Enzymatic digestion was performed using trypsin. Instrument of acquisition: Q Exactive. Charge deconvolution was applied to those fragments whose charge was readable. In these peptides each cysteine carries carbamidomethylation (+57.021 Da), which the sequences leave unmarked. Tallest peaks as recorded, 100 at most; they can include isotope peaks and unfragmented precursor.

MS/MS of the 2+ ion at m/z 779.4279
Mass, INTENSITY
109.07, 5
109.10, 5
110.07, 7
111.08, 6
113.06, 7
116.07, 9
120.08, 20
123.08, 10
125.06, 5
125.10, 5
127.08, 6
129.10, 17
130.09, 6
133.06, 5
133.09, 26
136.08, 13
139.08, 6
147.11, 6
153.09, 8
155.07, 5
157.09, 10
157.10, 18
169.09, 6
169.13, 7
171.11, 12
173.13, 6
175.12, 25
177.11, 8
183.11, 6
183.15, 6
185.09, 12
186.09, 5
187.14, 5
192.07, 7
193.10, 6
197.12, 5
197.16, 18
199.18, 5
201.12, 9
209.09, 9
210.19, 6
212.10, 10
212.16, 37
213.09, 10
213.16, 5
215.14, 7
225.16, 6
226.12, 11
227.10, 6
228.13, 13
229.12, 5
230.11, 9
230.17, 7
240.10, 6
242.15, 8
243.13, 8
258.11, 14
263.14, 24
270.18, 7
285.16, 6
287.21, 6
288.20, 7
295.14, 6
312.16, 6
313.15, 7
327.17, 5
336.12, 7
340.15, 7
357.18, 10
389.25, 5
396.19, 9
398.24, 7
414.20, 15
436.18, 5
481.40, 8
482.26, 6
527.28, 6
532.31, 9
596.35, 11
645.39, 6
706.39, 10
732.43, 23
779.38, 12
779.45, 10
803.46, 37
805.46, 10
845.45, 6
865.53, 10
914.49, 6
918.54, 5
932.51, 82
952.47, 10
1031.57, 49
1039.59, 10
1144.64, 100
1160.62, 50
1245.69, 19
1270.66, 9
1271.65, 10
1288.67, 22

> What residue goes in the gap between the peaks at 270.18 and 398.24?
Measured gap 128.06 versus residue mass 128.06: a match to glutamine (Q).

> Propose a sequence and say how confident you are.
LGVQEVEASIE[Methyl]TLR
Confidence in the match: highly likely, 90%

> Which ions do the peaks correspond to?
175.12 -> y1+; 288.20 -> y2+; 389.25 -> y3+; 532.31 -> y4+; 645.39 -> y5+; 732.43 -> y6+; 803.46 -> y7+; 932.51 -> y8+; 1031.57 -> y9+; 1160.62 -> y10+; 1288.67 -> y11+; 171.11 -> b2+; 270.18 -> b3+; 398.24 -> b4+; 527.28 -> b5+; 1270.66 -> b12+; 914.49 -> y8-H2O+; 1271.65 -> y11-NH3+; 285.16 -> int GVQ; 357.18 -> int VQE; 414.20 -> int GVQE

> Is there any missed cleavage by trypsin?
None present.

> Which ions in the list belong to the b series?
b2, b3, b4, b5 and b12.

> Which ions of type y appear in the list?
y1, y2, y3, y4, y5, y6, y7, y8, y9, y10 and y11.